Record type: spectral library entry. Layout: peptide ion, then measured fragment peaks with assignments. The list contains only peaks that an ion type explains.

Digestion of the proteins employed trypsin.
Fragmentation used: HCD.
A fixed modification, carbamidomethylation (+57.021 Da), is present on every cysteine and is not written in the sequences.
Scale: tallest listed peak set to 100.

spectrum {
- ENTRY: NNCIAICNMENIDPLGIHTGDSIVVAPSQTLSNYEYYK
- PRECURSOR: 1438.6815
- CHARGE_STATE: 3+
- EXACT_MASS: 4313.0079
| m/e | Abund [%] | assignment |
| ----- | ----- | ----- |
| 1492.701 | 100 | y12 |
| 389.125 | 71 | b3 |
| 1563.736 | 60 | y13 |
| 1376.705 | 36 | y25 2+ |
| 573.246 | 35 | b5 |
| 1494.689 | 28 | b28-H2O 2+ |
| 1662.813 | 26 | y14 |
| 966.427 | 24 | y7 |
| 556.222 | 24 | b5-NH3 |
| 502.209 | 22 | b4 |
| 1762.870 | 18 | y15 M+1 |
| 686.327 | 15 | b6 |
| 1761.881 | 14 | y15 |
| 1180.561 | 13 | y9 |
| 345.161 | 13 | CIA internal |
| 372.098 | 12 | b3-NH3 |
| 1079.506 | 11 | y8 |
| 669.309 | 11 | b6-NH3 |
| 1475.686 | 10 | y12-NH3 |
| 1547.756 | 10 | y28 2+ |
| 2752.372 | 9 | y25 |
| 879.395 | 9 | y6 |
| 310.178 | 9 | y2 |
| 602.282 | 9 | y4 |
| 1961.990 | 8 | y17 |
| 473.241 | 8 | y3 |
| 485.180 | 8 | b4-NH3 |
| 2235.062 | 7 | y20 |
| 1814.831 | 7 | y32 2+ |
| 746.852 | 7 | y12 2+ |
| 1395.655 | 7 | y11 |
| 1186.581 | 6 | y21 2+ |
}
Posterior probability: 99%